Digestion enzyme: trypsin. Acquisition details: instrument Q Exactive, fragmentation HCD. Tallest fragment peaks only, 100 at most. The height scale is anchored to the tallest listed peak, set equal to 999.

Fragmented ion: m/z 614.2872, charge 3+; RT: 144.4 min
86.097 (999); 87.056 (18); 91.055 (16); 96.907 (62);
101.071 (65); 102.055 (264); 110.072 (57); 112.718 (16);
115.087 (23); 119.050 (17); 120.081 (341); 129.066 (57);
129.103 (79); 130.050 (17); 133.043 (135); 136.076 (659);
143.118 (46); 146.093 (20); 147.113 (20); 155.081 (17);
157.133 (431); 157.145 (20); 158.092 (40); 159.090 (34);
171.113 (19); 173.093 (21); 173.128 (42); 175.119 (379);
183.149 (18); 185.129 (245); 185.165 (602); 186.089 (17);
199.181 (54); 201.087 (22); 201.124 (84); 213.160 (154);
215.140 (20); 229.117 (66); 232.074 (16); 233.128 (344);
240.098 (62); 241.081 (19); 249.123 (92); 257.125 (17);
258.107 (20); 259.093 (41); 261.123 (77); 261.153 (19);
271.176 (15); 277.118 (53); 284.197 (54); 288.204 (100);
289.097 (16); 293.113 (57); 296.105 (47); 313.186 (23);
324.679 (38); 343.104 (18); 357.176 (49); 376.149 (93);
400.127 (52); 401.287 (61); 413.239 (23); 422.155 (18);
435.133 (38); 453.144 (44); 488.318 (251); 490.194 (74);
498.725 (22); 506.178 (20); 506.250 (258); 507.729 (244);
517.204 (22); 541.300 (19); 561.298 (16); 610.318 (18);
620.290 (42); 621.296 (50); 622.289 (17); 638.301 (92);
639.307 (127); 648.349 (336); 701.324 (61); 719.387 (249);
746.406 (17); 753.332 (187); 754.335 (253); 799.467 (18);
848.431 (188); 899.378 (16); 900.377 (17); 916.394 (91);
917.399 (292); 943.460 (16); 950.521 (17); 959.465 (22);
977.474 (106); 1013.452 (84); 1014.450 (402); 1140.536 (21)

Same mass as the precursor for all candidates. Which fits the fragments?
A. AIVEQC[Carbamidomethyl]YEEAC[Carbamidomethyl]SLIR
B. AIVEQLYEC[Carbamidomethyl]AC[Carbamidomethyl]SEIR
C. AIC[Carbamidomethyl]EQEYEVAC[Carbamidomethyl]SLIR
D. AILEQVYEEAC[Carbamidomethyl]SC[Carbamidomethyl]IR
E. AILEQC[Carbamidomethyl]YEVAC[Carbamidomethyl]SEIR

A
How many b and y ions match? 15 for A, 6 for B, 8 for C, 3 for D and 3 for E.

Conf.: 90%
Peak assignments:
m/z 86.097: Imm-L/I
m/z 101.071: Imm-Q
m/z 102.055: Imm-E
m/z 133.043: Imm-C(cam)
m/z 136.076: Imm-Y
m/z 157.133: a2
m/z 158.092: y1-NH3
m/z 173.093: internal EA-CO
m/z 173.128: internal SL-CO
m/z 175.119: y1
m/z 185.129: b2
m/z 185.165: internal IV-CO
m/z 201.087: internal EA
m/z 201.124: internal SL
m/z 213.160: internal IV
m/z 229.117: internal VE
m/z 232.074: internal AC[Carbamidomethyl]
m/z 240.098: internal EQ-H2O
m/z 241.081: internal EE-H2O
m/z 258.107: internal EQ
m/z 259.093: internal EE
m/z 271.176: y2-NH3
m/z 284.197: b3
m/z 288.204: y2
m/z 289.097: internal QC[Carbamidomethyl]
m/z 293.113: internal YE
m/z 324.679: y5 2+
m/z 357.176: internal VEQ
m/z 401.287: y3
m/z 413.239: b4
m/z 422.155: internal YEE
m/z 435.133: internal C[Carbamidomethyl]YE-H2O
m/z 453.144: internal C[Carbamidomethyl]YE
m/z 488.318: y4
m/z 517.204: internal VEQC[Carbamidomethyl]
m/z 541.300: b5
m/z 648.349: y5
m/z 701.324: b6
m/z 719.387: y6
m/z 848.431: y7
m/z 959.465: y8-H2O
m/z 977.474: y8
m/z 1140.536: y9